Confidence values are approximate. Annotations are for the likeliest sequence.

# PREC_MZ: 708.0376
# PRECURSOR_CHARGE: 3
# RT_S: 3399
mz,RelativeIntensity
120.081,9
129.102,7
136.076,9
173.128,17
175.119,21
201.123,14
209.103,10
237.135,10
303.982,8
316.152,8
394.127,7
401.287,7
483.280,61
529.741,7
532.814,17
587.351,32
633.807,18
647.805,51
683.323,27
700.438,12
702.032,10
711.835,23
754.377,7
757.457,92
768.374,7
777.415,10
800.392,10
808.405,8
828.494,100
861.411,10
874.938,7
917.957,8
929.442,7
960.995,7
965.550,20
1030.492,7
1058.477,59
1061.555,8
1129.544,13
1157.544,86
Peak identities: 175.12: y(1) +R, 401.29: y(3) +LL, 587.35: y(5) +GE, 700.44: y(6) +L, 757.46: y(7) +G, 828.49: y(8) +A, 965.55: y(9) +H, 483.28: y(9)²⁺, 532.81: y(10)²⁺ +V, 800.39: b(7), 929.44: b(8) +E, 1058.48: b(9) +E, 529.74: b(9)²⁺, 1157.54: b(10) +V, 647.81: b(11)²⁺ +H, 683.32: b(12)²⁺ +A, 711.84: b(13)²⁺ +G, 768.37: b(14)²⁺ +L, 861.41: b(16)²⁺ +GE, 917.96: b(17)²⁺ +L, 1129.54: a(10), 702.03: precursor-H2O³⁺, 1061.56: precursor²⁺, 209.10: int. HA, 237.14: int. VH
Possible peptides:
  SAEQLRDEEVHAGLGELLR: very strong
Elemental formula: C89H148N28O32; Theoretical neutral mass: 2121.0814 Da; Share of listed intensity explained: 83%; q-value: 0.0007; Source protein: Serpin H1 (SERPINH1, P50454); Protein positions: 98-116; Taxon: Homo sapiens; Observed mass: 2121.091 Da; Specificity: one end was not made by the enzyme; Order not fixed by the main ion series: S1-D7, G15-E16

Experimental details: The sample was taken from Homo sapiens. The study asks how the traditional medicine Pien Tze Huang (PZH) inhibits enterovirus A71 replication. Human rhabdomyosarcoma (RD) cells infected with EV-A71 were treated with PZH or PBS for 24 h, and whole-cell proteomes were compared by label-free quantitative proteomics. Conditions of this sample: strain: RD cell line; EV-A71 strain H; material: cells; medium: DMEM with 2% FBS; treatment: EV-A71 infection + vehicle (PBS); dose: MOI 0.01; time: 24 h. Proteolysis was carried out with trypsin. Fragmentation: HCD; instrument: Q Exactive HF.